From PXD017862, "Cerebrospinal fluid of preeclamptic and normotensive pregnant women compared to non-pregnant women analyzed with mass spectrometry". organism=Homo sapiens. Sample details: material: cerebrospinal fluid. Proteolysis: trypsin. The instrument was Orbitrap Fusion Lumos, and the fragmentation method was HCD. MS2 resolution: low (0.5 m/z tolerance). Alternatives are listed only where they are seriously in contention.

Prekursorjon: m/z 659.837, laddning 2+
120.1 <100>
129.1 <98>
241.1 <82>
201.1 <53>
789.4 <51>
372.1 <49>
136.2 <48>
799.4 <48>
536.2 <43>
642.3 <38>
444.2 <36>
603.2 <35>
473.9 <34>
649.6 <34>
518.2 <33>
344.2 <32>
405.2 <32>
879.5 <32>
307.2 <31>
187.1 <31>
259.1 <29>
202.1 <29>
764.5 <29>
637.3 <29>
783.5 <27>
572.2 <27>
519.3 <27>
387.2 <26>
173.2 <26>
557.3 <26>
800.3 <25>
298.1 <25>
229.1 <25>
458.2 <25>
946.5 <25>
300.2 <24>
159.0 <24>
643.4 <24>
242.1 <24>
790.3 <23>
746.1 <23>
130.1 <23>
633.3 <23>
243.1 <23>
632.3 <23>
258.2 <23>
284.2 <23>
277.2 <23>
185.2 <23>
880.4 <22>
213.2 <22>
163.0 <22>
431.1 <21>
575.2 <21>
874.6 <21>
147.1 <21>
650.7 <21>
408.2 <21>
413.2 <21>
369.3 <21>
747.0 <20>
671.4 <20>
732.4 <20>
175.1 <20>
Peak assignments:
| m/z | ion |
|---|---|
| 163.0 | y_2 +GS |
| 277.2 | y_4 +GG |
| 405.2 | y_6 +GA |
| 536.2 | y_7 +M |
| 201.1 | b_2 +EA |
| 300.2 | b_3 +V |
| 387.2 | b_4 +S |
| 444.2 | b_5 +G |
| 557.3 | b_6 +L |
| 783.5 | b_8 +LI |
| 259.1 | y_4-H2O |
| 369.3 | b_4-H2O |
| 173.2 | a_2 |
First choice: EAVSGLLIMGAGGGS
ID confidence: very strong
Other candidates: nothing close
Modified residues: none; Calculated monoisotopic mass: 1317.6599 Da; Explained intensity: 20%; Backbone bonds with an ion: 9 of 14; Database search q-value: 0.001; Protein match: Amyloid beta precursor like protein 1 (APLP1, P51693); Location: 580-594; Neutral mass: 1317.659 Da; Residues the ladder does not order: E1-A2, G10-A11, G14-S15